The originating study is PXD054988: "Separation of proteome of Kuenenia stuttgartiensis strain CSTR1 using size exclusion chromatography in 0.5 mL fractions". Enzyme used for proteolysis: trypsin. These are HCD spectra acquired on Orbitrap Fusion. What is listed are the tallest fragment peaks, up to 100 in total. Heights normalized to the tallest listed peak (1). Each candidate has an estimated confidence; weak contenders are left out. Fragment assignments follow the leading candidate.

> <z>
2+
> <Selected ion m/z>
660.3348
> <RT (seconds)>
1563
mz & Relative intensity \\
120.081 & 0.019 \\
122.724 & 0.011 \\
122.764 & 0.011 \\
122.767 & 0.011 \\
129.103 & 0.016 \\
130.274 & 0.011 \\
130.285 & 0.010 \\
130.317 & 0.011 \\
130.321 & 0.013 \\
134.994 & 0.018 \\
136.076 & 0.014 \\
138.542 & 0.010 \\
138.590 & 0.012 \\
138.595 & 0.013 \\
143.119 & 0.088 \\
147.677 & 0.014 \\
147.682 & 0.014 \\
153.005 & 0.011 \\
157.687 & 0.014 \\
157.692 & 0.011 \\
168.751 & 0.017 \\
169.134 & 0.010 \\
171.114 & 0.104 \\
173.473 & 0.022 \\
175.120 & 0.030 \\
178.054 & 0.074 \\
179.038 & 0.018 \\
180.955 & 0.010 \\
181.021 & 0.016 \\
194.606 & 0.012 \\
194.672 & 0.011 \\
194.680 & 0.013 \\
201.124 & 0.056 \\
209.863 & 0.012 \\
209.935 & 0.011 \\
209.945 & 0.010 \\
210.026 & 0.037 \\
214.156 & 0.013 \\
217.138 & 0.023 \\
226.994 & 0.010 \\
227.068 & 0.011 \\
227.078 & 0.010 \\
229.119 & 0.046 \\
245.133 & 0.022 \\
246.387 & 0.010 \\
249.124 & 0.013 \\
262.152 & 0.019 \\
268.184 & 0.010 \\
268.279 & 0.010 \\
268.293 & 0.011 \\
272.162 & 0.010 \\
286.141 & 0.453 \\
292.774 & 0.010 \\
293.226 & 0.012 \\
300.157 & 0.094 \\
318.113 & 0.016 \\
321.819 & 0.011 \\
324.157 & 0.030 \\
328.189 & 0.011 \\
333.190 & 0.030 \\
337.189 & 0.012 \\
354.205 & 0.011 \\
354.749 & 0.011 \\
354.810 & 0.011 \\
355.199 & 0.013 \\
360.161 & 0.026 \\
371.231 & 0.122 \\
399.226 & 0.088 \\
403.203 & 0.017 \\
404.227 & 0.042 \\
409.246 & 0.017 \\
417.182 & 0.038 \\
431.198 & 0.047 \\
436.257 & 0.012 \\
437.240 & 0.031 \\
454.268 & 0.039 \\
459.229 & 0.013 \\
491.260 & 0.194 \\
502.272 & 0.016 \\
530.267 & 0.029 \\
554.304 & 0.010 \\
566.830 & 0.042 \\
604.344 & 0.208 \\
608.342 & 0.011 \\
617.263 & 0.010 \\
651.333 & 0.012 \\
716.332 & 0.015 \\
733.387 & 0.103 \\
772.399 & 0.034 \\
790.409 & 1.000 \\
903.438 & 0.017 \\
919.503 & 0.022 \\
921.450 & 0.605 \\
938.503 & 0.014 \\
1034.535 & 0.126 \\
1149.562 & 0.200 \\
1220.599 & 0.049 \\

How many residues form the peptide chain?
Peptide length = 13 residues.

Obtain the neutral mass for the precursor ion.
Subtract 1.00728 from the m/z and multiply the result by 2: 1318.655 Da.

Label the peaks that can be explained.
175.120 = y1, 262.152 = y2, 333.190 = y3, 404.227 = y4, 491.260 = y5, 604.344 = y6, 733.387 = y7, 790.409 = y8, 921.450 = y9, 1034.535 = y10, 1149.562 = y11, 1220.599 = y12, 171.114 = b2, 286.141 = b3, 399.226 = b4, 530.267 = b5, 716.332 = b7, 772.399 = y8-H2O, 903.438 = y9-H2O, 143.119 = a2, 371.231 = a4, 502.272 = a5, 651.333 = precursor-H2O^2+, 201.124 = internal IS, 217.138 = internal LM-CO, 229.119 = internal DL, 245.133 = internal LM, 272.162 = internal ISA, 300.157 = internal ADL, 318.113 = internal MGE, 360.161 = internal DLM, 417.182 = internal DLMG, 431.198 = internal ADLM

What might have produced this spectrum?
VADLMGEISAASR
Match confidence: 0.99
Next best: none found

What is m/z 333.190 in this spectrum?
m/z 333.190 is labelled y3, which refers to the last 3 residues (ASR), charge 1+.

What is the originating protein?
Methyl-accepting chemotaxis protein-like protein (mcp, Q1PXN8, Kuenenia stuttgartiensis), residues 448 to 460.